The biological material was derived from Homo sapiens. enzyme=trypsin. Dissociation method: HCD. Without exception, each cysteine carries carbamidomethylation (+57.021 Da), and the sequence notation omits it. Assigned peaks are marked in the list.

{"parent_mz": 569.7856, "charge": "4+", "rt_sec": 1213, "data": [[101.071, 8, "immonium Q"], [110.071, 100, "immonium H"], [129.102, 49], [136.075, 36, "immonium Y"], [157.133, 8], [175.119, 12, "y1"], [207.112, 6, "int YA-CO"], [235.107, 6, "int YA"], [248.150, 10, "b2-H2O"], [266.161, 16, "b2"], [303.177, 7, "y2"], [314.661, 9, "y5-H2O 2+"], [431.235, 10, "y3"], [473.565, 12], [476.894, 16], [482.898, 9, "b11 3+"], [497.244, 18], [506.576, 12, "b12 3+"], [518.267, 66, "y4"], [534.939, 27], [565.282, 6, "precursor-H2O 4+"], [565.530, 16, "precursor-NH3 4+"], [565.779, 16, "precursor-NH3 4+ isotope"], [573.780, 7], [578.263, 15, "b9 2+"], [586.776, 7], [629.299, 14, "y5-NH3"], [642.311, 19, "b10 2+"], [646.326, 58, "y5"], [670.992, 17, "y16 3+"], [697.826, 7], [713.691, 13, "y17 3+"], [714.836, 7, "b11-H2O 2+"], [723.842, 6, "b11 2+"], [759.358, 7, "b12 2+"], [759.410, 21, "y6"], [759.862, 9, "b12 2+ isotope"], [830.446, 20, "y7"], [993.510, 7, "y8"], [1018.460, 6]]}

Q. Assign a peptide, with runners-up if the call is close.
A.
#1 HKISREECDKYALQSQQR (0.99)